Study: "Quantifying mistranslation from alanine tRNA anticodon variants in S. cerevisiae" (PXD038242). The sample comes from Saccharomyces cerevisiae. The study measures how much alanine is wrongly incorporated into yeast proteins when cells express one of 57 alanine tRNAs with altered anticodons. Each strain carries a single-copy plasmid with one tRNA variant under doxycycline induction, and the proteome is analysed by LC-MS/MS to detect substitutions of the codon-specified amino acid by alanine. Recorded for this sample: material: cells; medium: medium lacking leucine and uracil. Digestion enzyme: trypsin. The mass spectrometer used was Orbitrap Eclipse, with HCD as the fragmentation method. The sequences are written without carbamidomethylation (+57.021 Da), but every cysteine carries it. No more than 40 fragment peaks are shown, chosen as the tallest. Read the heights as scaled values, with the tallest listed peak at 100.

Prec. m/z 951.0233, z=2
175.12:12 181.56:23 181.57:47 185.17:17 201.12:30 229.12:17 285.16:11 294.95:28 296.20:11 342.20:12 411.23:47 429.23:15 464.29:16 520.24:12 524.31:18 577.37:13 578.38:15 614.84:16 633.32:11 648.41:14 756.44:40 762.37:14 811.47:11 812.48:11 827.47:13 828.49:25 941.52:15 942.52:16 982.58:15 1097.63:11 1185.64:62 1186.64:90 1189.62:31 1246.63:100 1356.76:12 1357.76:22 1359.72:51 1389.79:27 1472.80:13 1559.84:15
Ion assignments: 175.12 y1 | 520.24 y4 | 633.32 y5 | 762.37 y6 | 1246.63 y11 | 1359.72 y12 | 1472.80 y13 | 1559.84 y14 | 229.12 b2 | 342.20 b3 | 429.23 b4 | 411.23 b4-H2O | 524.31 b5-H2O | 201.12 a2
Possible identities:
  DILSLLGGSK[Acetyl]LELSEER (confidence 99%)
Precursor mass error: +8.8 ppm | Species: Saccharomyces cerevisiae | Precursor neutral mass: 1900.032 Da